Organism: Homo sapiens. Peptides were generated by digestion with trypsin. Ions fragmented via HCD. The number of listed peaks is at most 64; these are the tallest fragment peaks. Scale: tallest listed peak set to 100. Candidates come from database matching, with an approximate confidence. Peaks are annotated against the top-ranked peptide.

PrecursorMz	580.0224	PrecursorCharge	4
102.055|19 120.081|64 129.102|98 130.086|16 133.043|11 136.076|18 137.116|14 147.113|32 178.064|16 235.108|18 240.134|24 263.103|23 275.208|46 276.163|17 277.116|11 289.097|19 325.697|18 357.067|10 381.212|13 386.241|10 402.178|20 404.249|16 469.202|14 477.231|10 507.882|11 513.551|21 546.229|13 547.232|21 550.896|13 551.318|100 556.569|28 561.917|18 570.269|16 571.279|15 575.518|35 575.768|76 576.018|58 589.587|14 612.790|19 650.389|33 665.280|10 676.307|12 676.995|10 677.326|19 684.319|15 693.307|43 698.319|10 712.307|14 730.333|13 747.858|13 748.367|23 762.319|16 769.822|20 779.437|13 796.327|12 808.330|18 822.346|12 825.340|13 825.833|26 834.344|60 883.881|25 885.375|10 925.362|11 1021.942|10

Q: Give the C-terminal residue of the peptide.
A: That is lysine (K).

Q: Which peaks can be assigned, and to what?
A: 102.055 -> immonium E, 120.081 -> immonium F, 129.102 -> y1-H2O+, 130.086 -> y1-NH3+, 133.043 -> a1+, 147.113 -> y1+, 275.208 -> y2+, 276.163 -> y4++, 277.116 -> int EF, 289.097 -> b2+, 325.697 -> y5++, 381.212 -> y6-H2O++, 386.241 -> y3-H2O+, 404.249 -> y3+, 513.551 -> b12+++, 546.229 -> b4+, 551.318 -> y4+, 556.569 -> b13+++, 575.518 -> precursor-H2O++++, 575.768 -> precursor-NH3++++, 576.018 -> precursor-NH3++++ isotope, 589.587 -> b14+++, 650.389 -> y5+, 676.995 -> y16+++, 677.326 -> y16+++ isotope, 684.319 -> y11++, 693.307 -> b5+, 712.307 -> b11++, 748.367 -> y12++, 769.822 -> b12++, 779.437 -> y6+, 822.346 -> b6+, 825.340 -> b13-H2O++, 825.833 -> b13-NH3++, 834.344 -> b13++, 883.881 -> b14++, 1021.942 -> b16++

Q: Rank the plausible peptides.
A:
1. C[Carbamidomethyl]QKEFEKDKDDDEVFEKK, 99%

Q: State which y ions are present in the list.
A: y1, y2, y3, y4, y5, y6, y11, y12 and y16.

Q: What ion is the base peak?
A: The peak at m/z 551.318 belongs to y4+, i.e. the last 4 residues (FEKK), charge 1+.

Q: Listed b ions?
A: b2, b4, b5, b6, b11, b12, b13, b14 and b16.

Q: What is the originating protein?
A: Eukaryotic translation initiation factor 4 gamma 1 (EIF4G1, Q04637), residues 847 to 864.